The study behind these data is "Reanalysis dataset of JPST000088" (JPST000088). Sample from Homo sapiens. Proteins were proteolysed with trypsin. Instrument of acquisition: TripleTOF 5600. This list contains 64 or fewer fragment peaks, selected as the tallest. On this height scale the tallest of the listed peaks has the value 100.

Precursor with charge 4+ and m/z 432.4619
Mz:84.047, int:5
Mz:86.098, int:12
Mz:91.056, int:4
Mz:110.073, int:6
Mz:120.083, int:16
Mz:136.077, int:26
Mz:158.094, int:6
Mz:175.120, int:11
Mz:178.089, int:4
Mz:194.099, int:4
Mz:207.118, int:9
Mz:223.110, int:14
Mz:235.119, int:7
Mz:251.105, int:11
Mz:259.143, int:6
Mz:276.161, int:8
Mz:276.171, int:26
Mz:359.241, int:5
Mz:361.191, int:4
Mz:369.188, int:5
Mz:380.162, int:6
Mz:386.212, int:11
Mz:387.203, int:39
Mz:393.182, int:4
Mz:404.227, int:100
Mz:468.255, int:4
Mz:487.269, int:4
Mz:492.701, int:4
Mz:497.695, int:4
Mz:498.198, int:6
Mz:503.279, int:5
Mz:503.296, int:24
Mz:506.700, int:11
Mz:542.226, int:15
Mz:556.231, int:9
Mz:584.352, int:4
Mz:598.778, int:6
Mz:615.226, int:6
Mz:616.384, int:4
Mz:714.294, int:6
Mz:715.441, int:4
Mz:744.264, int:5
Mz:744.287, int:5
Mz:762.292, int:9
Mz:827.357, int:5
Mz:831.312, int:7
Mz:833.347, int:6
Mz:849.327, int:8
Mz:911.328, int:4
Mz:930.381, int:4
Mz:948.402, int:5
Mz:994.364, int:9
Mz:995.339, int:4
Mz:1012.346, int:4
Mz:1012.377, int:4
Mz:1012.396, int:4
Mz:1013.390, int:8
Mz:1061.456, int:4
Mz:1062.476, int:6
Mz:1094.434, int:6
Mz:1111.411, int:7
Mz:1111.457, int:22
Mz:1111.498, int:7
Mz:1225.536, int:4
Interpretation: YSFC[Carbamidomethyl]TDHTVLVQTR 0.99
PTMs: carbamidomethylation on C4; Intensity explained: 64%; Protein: Fibronectin (FN1, P02751); Location: 398-411; Neutral mass: 1725.818 Da; Residues the ladder does not order: Y1-S2, F3-H7
Interpreted peaks: 175.120: y1 +R | 276.171: y2 +T | 404.227: y3 +Q | 503.296: y4 +V | 616.384: y5 +L | 715.441: y6 +V | 251.105: b2 +YS | 911.328: b7 | 1012.377: b8 +T | 506.700: b8^2 | 1111.457: b9 +V | 556.231: b9^2 | 158.094: y1-NH3 | 259.143: y2-NH3 | 386.212: y3-H2O | 387.203: y3-NH3 | 194.099: y3-NH3^2 | 380.162: b3-H2O | 994.364: b8-H2O | 497.695: b8-H2O^2 | 223.110: a2 | 86.098: imm L/I | 110.073: imm H | 120.083: imm F | 136.077: imm Y